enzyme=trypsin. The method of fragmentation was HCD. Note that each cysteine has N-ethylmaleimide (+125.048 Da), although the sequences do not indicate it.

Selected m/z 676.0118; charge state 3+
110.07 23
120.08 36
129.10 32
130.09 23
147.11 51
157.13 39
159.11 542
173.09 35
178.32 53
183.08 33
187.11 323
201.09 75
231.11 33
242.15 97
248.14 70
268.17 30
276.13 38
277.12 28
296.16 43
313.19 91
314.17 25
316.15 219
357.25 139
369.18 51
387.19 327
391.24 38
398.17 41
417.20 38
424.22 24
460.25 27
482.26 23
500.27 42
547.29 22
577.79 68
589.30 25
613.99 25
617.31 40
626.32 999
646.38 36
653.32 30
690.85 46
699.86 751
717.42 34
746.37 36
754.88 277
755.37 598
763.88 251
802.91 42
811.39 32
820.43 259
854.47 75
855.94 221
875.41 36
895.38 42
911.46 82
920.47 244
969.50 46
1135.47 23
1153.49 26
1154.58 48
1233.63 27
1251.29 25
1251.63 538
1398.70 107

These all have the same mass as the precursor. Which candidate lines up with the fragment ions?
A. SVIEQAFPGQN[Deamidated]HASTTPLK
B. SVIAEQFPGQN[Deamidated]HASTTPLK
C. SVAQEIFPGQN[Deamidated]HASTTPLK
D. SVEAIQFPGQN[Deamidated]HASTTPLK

Option D.

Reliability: good, 95%
Interpreted peaks:
y12²⁺ 626.32
y13²⁺ 699.86
y14-NH3²⁺ 755.37
a2 159.11
y12 1251.63
b4 387.19
b2 187.11
y14-H2O²⁺ 754.88
y15²⁺ 820.43
y14²⁺ 763.88
y17²⁺ 920.47
y16²⁺ 855.94
b3 316.15
y3 357.25
y13 1398.70
int IQ 242.15
int AIQ 313.19
b9-H2O 911.46
y8 854.47
int EA 201.09
int QF-CO 248.14
y11²⁺ 577.79
b4-H2O 369.18
y1 147.11
y11 1154.58
y9 969.50
y13-H2O²⁺ 690.85
int EAI-H2O 296.16
b5 500.27
int PGQN[Deamidated] 398.17
y12-H2O²⁺ 617.31
int QF 276.13
b17-NH3²⁺ 875.41
y6 646.38
imm F 120.08
int EA-CO 173.09
y7 717.42
int EA-H2O 183.08
y1-H2O 129.10
y12-H2O 1233.63
int AIQF 460.25
int EAI 314.17
imm H 110.07
y1-NH3 130.09
b5-H2O 482.26